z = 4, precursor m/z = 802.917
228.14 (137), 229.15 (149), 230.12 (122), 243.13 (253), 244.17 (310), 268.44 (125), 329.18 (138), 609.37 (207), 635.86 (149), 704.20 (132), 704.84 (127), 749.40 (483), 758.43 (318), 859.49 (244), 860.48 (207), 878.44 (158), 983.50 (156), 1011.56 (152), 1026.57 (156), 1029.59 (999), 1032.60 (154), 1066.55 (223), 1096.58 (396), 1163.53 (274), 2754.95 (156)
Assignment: IEGLTDEFEELEFLSTINVGLTSVTNLPK
Reliability: 60%
Competing matches: something unlisted 40%
Peak annotations:
- 244.17: y2 +PK
- 758.43: y7
- 859.49: y8 +T
- 1029.59: y10 +GL
- 243.13: b2 +IE
- 1163.53: b10
- 228.14: int(IN)
- 329.18: int(TIN)

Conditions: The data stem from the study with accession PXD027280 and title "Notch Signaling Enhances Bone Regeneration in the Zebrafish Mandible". organism=Danio rerio. Conditions of this sample: material: regenerating mandible tissue. For digestion, trypsin was used. Acquisition instrument: Q Exactive HF. Peaks come from MaxQuant's processed lists, in which most multiply charged fragments are given as 1+.